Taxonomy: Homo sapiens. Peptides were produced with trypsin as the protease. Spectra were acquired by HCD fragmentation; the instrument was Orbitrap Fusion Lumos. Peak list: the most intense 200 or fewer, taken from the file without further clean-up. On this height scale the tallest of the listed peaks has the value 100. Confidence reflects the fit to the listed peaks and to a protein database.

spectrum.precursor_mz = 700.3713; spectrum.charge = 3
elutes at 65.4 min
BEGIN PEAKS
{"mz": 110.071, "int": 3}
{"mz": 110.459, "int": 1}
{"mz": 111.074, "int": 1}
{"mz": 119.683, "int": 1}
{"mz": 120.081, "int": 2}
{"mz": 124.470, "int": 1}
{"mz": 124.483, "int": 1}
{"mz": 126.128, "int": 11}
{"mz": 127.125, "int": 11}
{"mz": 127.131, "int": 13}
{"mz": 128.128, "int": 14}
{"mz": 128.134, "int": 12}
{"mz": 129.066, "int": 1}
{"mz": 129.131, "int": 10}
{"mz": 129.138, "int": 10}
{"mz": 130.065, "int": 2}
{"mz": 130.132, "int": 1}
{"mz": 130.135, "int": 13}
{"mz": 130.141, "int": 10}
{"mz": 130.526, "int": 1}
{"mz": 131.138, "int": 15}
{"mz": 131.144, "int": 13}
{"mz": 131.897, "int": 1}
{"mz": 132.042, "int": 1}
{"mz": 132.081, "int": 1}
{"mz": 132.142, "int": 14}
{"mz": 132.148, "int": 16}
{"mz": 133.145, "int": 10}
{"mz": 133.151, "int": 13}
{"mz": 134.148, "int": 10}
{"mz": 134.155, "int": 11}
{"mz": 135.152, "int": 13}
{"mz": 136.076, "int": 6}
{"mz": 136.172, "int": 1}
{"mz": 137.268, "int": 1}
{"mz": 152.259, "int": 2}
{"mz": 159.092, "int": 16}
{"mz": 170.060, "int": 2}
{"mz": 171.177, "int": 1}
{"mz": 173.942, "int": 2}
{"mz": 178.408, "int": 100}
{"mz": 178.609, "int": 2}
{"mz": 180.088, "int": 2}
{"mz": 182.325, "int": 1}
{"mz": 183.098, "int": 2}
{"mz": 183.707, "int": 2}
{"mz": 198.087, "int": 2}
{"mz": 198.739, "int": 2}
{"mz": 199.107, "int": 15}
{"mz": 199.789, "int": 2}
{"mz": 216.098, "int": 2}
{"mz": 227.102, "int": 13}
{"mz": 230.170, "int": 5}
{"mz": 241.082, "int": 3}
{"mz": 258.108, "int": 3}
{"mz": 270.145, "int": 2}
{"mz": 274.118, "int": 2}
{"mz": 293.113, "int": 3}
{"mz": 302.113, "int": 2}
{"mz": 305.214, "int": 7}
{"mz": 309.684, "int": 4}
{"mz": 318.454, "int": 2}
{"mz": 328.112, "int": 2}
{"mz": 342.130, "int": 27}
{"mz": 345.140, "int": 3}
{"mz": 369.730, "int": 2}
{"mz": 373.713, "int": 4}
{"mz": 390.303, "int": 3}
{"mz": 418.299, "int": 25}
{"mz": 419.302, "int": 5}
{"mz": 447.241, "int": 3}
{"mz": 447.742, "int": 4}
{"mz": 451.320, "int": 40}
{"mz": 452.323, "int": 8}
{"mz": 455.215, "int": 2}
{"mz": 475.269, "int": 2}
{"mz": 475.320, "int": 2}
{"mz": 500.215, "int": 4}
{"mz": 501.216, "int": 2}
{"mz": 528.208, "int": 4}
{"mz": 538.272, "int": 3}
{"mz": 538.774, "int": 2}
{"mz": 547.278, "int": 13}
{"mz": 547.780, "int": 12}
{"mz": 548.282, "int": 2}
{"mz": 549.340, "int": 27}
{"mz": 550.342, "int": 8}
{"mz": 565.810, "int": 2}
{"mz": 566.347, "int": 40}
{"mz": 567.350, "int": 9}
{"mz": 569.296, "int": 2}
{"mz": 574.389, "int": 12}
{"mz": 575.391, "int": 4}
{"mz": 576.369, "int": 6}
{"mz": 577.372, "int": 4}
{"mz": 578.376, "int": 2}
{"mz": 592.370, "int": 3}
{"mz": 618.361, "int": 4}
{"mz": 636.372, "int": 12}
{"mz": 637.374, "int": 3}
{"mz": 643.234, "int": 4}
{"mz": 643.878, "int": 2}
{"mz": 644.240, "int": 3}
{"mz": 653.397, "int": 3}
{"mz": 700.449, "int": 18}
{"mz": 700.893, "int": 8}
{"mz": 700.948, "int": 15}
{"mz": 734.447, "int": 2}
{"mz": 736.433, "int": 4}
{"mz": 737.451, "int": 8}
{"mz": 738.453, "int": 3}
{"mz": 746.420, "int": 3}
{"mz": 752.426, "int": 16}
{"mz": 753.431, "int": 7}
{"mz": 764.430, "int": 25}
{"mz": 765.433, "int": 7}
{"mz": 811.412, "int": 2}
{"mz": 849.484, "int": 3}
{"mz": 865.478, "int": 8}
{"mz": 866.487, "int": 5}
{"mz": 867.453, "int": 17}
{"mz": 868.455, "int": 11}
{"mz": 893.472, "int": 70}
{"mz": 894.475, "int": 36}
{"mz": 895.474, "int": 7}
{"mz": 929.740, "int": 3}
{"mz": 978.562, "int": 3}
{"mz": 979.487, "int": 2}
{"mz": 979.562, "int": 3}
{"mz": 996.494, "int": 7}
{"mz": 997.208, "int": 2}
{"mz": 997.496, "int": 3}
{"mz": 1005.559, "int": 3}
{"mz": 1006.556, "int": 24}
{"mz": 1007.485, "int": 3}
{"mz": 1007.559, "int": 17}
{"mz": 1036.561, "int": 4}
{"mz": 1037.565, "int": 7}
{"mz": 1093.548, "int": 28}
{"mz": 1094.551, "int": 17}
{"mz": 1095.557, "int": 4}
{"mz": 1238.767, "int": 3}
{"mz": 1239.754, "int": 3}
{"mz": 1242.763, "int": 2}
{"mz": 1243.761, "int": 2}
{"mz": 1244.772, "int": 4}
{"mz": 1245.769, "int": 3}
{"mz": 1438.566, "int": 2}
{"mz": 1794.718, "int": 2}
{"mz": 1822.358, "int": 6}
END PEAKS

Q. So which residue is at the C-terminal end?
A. Lysine, symbol K.

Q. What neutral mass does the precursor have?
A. It is 2098.092 Da, since (m/z − 1.00728) × 3 gives that value.

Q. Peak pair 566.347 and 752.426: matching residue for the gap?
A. With a residue mass of 186.079, tryptophan (W) matches the gap of 186.079.

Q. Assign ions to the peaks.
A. 451.320 y_1; 566.347 y_2; 752.426 y_3; 867.453 y_4; 996.494 y_5; 1093.548 y_6; 547.278 y_6^2+; 418.299 b_1; 549.340 b_2; 636.372 b_3; 764.430 b_4; 893.472 b_5; 1006.556 b_6; 538.272 y_6-H2O^2+; 618.361 b_3-H2O; 746.420 b_4-H2O; 390.303 a_1; 736.433 a_4; 865.478 a_5; 978.562 a_6; 198.087 int(SQ-H2O); 199.107 int(PE-CO); 216.098 int(SQ); 227.102 int(PE); 258.108 int(QE); 274.118 int(DW-CO); 302.113 int(DW); 342.130 int(PED); 345.140 int(SQE); 455.215 int(LPED); 528.208 int(PEDW); 643.234 int(PEDWD); 159.092 imm. W; 305.214 intact tag; 126.128 reporter ion; 127.125 reporter ion; 127.131 reporter ion; 128.128 reporter ion; 128.134 reporter ion; 129.131 reporter ion; 129.138 reporter ion; 130.132 reporter ion; 130.135 reporter ion; 130.141 reporter ion; 131.138 reporter ion; 131.144 reporter ion; 132.142 reporter ion; 132.148 reporter ion; 133.145 reporter ion; 133.151 reporter ion; 134.148 reporter ion; 134.155 reporter ion; 135.152 reporter ion; 419.302 b_1 iso1; 452.323 y_1 iso1; 538.774 y_6-H2O^2+ iso1; 547.780 y_6^2+ iso1; 548.282 y_6^2+ iso2; 550.342 b_2 iso1; 567.350 y_2 iso1; 637.374 b_3 iso1; 753.431 y_3 iso1; 765.433 b_4 iso1; 866.487 a_5 iso1; 868.455 y_4 iso1; 894.475 b_5 iso1; 895.474 b_5 iso2; 979.562 a_6 iso1; 997.496 y_5 iso1; 1007.559 b_6 iso1; 1094.551 y_6 iso1; 1095.557 y_6 iso2

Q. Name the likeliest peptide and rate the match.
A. (tmtpro)-LMSQELPEDWDK(tmtpro)
Match probability: 0.99